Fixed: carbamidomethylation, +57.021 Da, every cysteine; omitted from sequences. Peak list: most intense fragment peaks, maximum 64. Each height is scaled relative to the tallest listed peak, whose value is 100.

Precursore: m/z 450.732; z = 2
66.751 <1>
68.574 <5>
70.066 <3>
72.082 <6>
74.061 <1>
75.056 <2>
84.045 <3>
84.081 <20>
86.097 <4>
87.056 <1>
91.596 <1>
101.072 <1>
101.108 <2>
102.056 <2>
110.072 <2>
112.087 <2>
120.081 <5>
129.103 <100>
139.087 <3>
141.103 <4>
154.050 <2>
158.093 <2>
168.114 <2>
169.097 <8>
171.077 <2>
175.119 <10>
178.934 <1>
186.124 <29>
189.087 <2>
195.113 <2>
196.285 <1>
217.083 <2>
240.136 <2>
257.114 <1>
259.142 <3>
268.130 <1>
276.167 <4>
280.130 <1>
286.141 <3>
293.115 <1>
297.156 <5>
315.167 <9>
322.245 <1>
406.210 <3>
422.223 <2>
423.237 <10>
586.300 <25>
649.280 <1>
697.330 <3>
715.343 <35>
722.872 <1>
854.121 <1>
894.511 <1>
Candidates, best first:
1) GKEYFTR	99%
Modified residues: none | Calculated mass: 899.4501 Da | Intensity explained: 54% | Bonds covered: 6 of 6 | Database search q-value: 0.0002 | Source protein: Uncharacterized protein (LtaPh_2206691, A0A640KGV0) | Protein positions: 209-215 | Order not shown by the fragments: none
Peaks accounted for:
66.751 <1> unknown
68.574 <5> unknown
70.066 <3> unknown
72.082 <6> unknown
74.061 <1> immonium T
75.056 <2> unknown
84.045 <3> immonium E-H2O
84.081 <20> immonium K-NH3
86.097 <4> unknown
87.056 <1> unknown
91.596 <1> unknown
101.072 <1> unknown
101.108 <2> immonium K
102.056 <2> immonium E
110.072 <2> unknown
112.087 <2> immonium R-NH3
120.081 <5> immonium F
129.103 <100> unknown
139.087 <3> unknown
141.103 <4> unknown
154.050 <2> unknown
158.093 <2> y1-NH3
168.114 <2> b2-H2O
169.097 <8> b2-NH3
171.077 <2> unknown
175.119 <10> y1
178.934 <1> unknown
186.124 <29> b2
189.087 <2> unknown
195.113 <2> unknown
196.285 <1> unknown
217.083 <2> unknown
240.136 <2> unknown
257.114 <1> unknown
259.142 <3> y2-NH3
268.130 <1> unknown
276.167 <4> y2
280.130 <1> unknown
286.141 <3> unknown
293.115 <1> int(EY)
297.156 <5> b3-H2O
315.167 <9> b3
322.245 <1> unknown
406.210 <3> y3-NH3
422.223 <2> y6²⁺
423.237 <10> y3
586.300 <25> y4
649.280 <1> unknown
697.330 <3> y5-H2O
715.343 <35> y5
722.872 <1> unknown
854.121 <1> unknown
894.511 <1> unknown

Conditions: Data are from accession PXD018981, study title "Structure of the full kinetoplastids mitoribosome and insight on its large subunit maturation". The study covers Leishmania tarentolae and Trypanosoma cruzi cruzi. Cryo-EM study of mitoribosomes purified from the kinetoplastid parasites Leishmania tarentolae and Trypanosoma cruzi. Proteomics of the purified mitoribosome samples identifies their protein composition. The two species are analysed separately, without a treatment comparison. Digestion enzyme: trypsin. Spectra from Q Exactive.